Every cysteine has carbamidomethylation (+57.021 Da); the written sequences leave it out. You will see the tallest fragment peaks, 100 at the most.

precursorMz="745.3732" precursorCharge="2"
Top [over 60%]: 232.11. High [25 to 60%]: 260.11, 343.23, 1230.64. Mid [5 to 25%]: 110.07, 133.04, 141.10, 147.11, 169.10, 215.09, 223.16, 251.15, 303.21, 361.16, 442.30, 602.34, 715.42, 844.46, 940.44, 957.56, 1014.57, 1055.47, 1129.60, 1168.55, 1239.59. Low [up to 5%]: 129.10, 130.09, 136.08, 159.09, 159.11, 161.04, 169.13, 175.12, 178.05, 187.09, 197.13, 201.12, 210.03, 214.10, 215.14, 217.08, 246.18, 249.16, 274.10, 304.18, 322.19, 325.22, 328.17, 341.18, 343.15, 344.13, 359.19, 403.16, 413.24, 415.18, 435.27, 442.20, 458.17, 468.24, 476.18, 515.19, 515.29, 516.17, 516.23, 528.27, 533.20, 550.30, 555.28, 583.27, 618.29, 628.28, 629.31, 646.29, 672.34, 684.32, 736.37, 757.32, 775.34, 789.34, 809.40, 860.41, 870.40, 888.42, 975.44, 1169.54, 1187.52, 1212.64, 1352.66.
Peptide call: CVTDGLEICVPVK (0.99)
Elemental formula: C63H108N16O21S2; Precursor mass error: +0.1 ppm; Intensity explained: 65%; Bonds covered: 11 of 12; Protein match: Mucin 11A (Muc11A, X2JBD0); Position in protein: 67-79; Neutral mass: 1488.732 Da
Labelled peaks:
m/z 147.11: y1
m/z 246.18: y2
m/z 343.23: y3
m/z 442.30: y4
m/z 602.34: y5
m/z 715.42: y6
m/z 844.46: y7
m/z 1014.57: y9
m/z 1129.60: y10
m/z 1230.64: y11
m/z 260.11: b2
m/z 361.16: b3
m/z 476.18: b4
m/z 533.20: b5
m/z 646.29: b6
m/z 775.34: b7
m/z 888.42: b8
m/z 129.10: y1-H2O
m/z 130.09: y1-NH3
m/z 325.22: y3-H2O
m/z 1212.64: y11-H2O
m/z 343.15: b3-H2O
m/z 458.17: b4-H2O
m/z 515.19: b5-H2O
m/z 628.28: b6-H2O
m/z 757.32: b7-H2O
m/z 870.40: b8-H2O
m/z 133.04: a1
m/z 232.11: a2
m/z 618.29: a6
m/z 736.37: precursor-H2O++
m/z 169.13: internal VP-CO
m/z 197.13: internal VP
m/z 201.12: internal VT
m/z 217.08: internal TD
m/z 403.16: internal EIC
m/z 413.24: internal GLEI
m/z 415.18: internal DGLE

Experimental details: This sample is of Drosophila melanogaster origin. Experimental condition: material: whole larvae lysate; extract: anti-Myc immunoprecipitation. Digestion of the proteins employed trypsin. The measurements were made on Q Exactive.